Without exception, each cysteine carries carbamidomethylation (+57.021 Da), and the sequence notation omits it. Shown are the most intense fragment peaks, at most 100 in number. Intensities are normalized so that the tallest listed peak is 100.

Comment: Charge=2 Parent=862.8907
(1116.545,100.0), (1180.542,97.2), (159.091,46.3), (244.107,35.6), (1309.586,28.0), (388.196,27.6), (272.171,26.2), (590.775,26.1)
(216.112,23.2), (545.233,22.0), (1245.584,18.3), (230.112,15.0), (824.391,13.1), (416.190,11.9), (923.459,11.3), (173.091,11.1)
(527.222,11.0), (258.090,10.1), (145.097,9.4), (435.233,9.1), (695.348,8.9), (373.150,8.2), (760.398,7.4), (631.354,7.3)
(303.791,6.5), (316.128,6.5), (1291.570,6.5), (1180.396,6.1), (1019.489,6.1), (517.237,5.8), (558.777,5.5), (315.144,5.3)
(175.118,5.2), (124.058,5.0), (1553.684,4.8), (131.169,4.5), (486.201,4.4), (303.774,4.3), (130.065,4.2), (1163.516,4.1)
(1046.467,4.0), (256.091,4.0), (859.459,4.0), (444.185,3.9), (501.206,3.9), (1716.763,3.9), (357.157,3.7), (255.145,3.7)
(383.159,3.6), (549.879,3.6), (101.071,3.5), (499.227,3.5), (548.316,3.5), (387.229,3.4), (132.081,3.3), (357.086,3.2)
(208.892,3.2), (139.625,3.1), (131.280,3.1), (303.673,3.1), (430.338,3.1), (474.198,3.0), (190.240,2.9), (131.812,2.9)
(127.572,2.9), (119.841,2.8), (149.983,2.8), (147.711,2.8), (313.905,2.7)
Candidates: {"TAGWEPCVEM(+15.99)LYPR": "firm"}
Modified residues: oxidation on M10 | Error: -1.7 ppm | Intensity explained: 85% | Bond coverage: 11 of 13 | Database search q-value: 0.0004 | Observed mass: 1723.767 Da | Residues the ladder does not order: T1-A2, P6-C7
Annotated peaks: y1 at 175.12, y2 at 272.17, y3 at 435.23, y4 at 548.32, y5 at 695.35, y6 at 824.39, y7 at 923.46, y9 at 1180.54, y9++ at 590.78, y10 at 1309.59, b2 at 173.09, b3 at 230.11, b4 at 416.19, b5 at 545.23, y2-NH3 at 255.15, y5-CH4SO at 631.35, y6-CH4SO at 760.40, y7-CH4SO at 859.46, y8-CH4SO at 1019.49, y9-CH4SO at 1116.55, y9-NH3 at 1163.52, y9-CH4SO++ at 558.78, y10-CH4SO at 1245.58, y10-H2O at 1291.57, b5-H2O at 527.22, a2 at 145.10, a4 at 388.20, a5 at 517.24, int. GW-CO at 216.11, int. GW at 244.11, int. PC at 258.09, int. AGW at 315.14, int. WE at 316.13, int. PCV at 357.16, int. GWE at 373.15, int. AGWE at 444.19, int. EPCV at 486.20, imm. W at 159.09

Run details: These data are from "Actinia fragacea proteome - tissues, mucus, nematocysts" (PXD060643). Material from Actinia fragacea was analysed. Recorded for this sample: extract: SDT buffer protein extract, trypsin digest. Protease used: trypsin. The spectra come from Q Exactive HF, and fragmentation was by HCD.